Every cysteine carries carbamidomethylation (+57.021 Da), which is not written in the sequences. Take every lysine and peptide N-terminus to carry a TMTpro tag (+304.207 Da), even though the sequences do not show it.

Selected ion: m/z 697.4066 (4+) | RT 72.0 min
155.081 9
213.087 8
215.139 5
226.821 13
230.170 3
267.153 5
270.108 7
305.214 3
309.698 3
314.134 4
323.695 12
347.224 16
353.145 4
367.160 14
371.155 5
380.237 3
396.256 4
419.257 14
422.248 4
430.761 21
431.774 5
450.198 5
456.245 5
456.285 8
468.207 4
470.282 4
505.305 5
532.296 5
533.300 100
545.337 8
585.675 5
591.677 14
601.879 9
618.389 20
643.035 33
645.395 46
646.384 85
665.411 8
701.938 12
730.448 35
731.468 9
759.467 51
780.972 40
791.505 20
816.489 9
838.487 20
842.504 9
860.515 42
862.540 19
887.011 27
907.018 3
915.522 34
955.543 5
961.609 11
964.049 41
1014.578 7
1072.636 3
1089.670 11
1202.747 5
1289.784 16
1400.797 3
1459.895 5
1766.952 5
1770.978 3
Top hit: NNLLTPGPDTGISLQVAPSKR
ID confidence: 0.99
Modifications: only the fixed ones; Calculated monoisotopic mass: 2785.5947 Da; Matched intensity: 85%; Bonds covered: 17 of 20; Protein: Putative flp pilus assembly protein CpaB (CpaB, Q6MRH1); Precursor neutral mass: 2785.597 Da; Order not shown by the fragments: P18-R21
Ions assigned:
m/z 155.081: int(PG)
m/z 213.087: int(PD)
m/z 215.139: int(LT)
m/z 270.108: int(GPD)
m/z 305.214: whole tag
m/z 314.134: int(PDT)
m/z 367.160: int(PGPD)
m/z 371.155: int(GPDT)
m/z 396.256: y4²⁺
m/z 419.257: b1
m/z 431.774: y5²⁺
m/z 468.207: int(PGPDT)
m/z 505.305: a2
m/z 533.300: b2
m/z 545.337: y7²⁺
m/z 591.677: y14³⁺
m/z 601.879: y8²⁺
m/z 618.389: a3
m/z 643.035: y16³⁺
m/z 645.395: y9²⁺
m/z 646.384: b3
m/z 701.938: y10²⁺
m/z 730.448: y11²⁺
m/z 731.468: a4
m/z 759.467: b4
m/z 780.972: y12²⁺
m/z 791.505: y4
m/z 838.487: y13²⁺
m/z 842.504: b5-H2O
m/z 860.515: b5
m/z 862.540: y5
m/z 887.011: y14²⁺
m/z 907.018: y15-NH3²⁺
m/z 915.522: y15²⁺
m/z 955.543: y16-NH3²⁺
m/z 961.609: y6
m/z 964.049: y16²⁺
m/z 1072.636: y7-NH3
m/z 1089.670: y7
m/z 1202.747: y8
m/z 1289.784: y9
m/z 1459.895: y11

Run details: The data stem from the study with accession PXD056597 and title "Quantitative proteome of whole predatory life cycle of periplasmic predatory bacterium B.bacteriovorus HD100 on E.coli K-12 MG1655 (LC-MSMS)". The sample is from Bdellovibrio bacteriovorus HD100. Experimental condition: strain: HD100 and K-12 MG1655; material: cell pellet; genotype: wild type; medium: Ca/HEPES buffer. Proteins were digested with trypsin. Instrument = Orbitrap Fusion Lumos.